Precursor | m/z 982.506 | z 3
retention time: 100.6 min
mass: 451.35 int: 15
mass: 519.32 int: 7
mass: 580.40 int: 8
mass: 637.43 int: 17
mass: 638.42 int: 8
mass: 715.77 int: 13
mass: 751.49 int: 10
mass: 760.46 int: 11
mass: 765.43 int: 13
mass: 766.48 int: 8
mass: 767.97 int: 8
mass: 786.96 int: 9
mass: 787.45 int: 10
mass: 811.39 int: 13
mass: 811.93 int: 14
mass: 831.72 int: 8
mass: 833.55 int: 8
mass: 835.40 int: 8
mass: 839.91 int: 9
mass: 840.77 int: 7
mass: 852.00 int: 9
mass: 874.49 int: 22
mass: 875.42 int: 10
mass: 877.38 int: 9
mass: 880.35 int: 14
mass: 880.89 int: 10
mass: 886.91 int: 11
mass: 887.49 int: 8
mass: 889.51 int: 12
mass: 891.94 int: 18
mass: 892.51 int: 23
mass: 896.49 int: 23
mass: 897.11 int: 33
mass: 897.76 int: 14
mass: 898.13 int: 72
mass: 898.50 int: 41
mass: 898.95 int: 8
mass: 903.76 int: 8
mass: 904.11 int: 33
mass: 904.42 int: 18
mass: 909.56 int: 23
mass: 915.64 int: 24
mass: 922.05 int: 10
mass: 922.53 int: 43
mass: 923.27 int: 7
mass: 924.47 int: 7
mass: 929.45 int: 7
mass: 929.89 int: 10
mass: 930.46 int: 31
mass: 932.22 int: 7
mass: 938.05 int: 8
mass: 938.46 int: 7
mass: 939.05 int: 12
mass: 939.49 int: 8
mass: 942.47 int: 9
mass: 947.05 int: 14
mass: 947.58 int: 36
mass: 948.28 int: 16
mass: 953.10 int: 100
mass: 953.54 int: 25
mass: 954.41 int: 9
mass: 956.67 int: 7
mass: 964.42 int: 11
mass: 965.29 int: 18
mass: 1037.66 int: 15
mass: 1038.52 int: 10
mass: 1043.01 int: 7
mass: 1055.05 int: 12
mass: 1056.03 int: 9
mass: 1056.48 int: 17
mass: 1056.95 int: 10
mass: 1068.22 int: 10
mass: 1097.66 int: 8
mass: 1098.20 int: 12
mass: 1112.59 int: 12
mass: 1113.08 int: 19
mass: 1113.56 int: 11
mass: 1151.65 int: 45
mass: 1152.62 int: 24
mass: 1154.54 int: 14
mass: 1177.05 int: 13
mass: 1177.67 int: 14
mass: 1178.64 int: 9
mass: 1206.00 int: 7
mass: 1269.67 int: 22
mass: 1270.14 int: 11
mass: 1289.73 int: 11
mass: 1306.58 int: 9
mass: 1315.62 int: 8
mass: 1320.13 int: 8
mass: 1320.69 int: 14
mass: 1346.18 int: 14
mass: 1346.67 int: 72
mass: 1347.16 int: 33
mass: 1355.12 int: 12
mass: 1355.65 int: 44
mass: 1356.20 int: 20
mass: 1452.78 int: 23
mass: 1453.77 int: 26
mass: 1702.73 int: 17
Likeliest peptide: (tmtpro)-DVQLNYNPTGSGAGITAFLQGQTAFA, probability 90%
Formula: C125[13C]7H202N32[15N]2O42
Bond coverage: 12 of 25
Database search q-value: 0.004
Protein: Phosphate-binding protein (KY5_3809, A0A291QBG6)
Peptide ends: one end was not made by the enzyme
Residues whose order the peaks leave open: D1-L4, P8-S11, G12-A13, A17-F18, Q20-A24, F25-A26
Labelled peaks:
760.46 b4
811.39 b13(2+)
835.40 y8
839.91 b14(2+)
874.49 b5
875.42 b5+i
887.49 b15-H2O(2+)
896.49 b15(2+)
938.05 b16-H2O(2+)
947.05 b16(2+)
964.42 y9-H2O
1037.66 b6
1038.52 b6+i
1112.59 b19(2+)
1151.65 b7
1152.62 b7+i
1154.54 y11
1355.65 b24(2+)
1452.78 y15
1453.77 y15+i

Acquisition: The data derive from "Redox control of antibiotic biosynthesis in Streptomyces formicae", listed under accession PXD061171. Source species: Streptomyces formicae. Sample details: material: whole-cell biomass; medium: SFM agar; time: 5 days growth. Proteins were proteolysed with trypsin. MS instrument: Orbitrap Eclipse | fragmentation: CID. Low-resolution MS/MS; allow 0.5 m/z on fragment masses.